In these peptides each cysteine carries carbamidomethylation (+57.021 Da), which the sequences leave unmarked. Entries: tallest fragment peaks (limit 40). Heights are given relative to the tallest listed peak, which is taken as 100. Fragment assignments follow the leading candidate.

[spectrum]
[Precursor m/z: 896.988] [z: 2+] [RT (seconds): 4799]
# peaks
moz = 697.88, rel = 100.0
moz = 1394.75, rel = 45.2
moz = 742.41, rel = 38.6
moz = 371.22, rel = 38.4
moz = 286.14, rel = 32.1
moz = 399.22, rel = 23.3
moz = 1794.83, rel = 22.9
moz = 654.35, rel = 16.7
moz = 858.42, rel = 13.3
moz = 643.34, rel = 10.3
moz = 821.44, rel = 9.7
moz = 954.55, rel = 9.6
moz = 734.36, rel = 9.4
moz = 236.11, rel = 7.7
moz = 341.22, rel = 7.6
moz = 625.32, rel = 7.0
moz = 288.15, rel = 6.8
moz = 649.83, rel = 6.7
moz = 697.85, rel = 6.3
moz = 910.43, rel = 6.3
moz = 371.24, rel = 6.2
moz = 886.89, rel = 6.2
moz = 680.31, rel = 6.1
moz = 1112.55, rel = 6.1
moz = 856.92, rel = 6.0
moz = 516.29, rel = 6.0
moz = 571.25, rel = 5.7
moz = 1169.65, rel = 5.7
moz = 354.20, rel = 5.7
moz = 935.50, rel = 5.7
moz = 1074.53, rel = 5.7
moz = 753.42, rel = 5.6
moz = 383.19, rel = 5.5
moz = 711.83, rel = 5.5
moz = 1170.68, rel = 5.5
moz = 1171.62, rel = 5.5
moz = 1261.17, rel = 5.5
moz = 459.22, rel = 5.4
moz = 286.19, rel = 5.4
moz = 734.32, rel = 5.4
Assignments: 697.88 is y13^2, 1394.75 is y13, 742.41 is y7, 371.22 is a4, 286.14 is b3, 399.22 is b4, 643.34 is y6, 954.55 is y9, 341.22 is y3, 625.32 is b6
Leading candidate: GLDIPEVDLVVQSSPPK, very likely, 90%
Modified residues: none
Elemental formula: C80H133N19O27
Theoretical neutral mass: 1791.9618 Da
Matched intensity: 59%
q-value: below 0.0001
Protein match: Nucleolar RNA helicase 2 (DDX21, A4FV23)
Location: 501-517
Protein's organism: Bos taurus
Measured neutral mass: 1791.961 Da

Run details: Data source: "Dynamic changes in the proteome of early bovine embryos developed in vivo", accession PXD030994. Sample from Bos taurus. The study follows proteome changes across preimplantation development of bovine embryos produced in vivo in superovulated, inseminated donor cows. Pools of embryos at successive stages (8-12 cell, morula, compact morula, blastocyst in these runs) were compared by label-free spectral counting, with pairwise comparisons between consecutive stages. The digesting enzyme was trypsin. MS used: timsTOF Pro.